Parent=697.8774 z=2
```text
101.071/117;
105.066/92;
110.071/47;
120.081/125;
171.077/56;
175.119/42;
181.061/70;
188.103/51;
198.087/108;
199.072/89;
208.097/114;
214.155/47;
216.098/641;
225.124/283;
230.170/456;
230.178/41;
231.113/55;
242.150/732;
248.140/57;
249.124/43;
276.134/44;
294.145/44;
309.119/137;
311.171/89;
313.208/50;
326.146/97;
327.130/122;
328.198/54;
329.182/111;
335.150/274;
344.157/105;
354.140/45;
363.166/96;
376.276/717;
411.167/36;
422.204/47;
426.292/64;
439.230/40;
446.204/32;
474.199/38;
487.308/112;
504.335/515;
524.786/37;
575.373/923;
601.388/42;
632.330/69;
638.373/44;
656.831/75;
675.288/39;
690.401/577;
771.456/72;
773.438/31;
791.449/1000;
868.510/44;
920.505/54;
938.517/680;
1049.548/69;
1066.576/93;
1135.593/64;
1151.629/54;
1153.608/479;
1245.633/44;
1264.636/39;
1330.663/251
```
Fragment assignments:
101.071  Imm-Q
120.081  Imm-F
188.103  internal-QS-CO
198.087  internal-QS-H2O
214.155  a2+
216.098  internal-QS
225.124  b2-NH3+
230.170  intact tag
231.113  internal-FT-H2O
242.150  b2+
248.140  internal-QF-CO
249.124  internal-FT
276.134  internal-QF
311.171  b3-H2O+
326.146  internal-QSQ-H2O
329.182  b3+
344.157  internal-QSQ
363.166  internal-SQF
376.276  y1+
439.230  b4-H2O+
487.308  y2-NH3+
504.335  y2+
524.786  y7-H2O++
575.373  y3+
632.330  y9-H2O++
690.401  y4+
773.438  y5-H2O+
791.449  y5+
920.505  y6-H2O+
938.517  y6+
1049.548  y7-NH3+
1066.576  y7+
1135.593  y8-H2O+
1153.608  y8+
1264.636  y9-NH3+
Proposed peptide: IQSQFTDAQK[TMT6plex] (99%)
Backbone bonds with an ion: 8 of 9; Organism: Homo sapiens; Residues the ladder does not order: I1-Q2

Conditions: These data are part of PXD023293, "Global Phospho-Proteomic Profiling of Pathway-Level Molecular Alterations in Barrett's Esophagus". The sample derives from Homo sapiens. Proteins were proteolysed with trypsin. Data acquired on Q Exactive HF-X. The software merged each recognised isotope cluster into one peak at charge 1.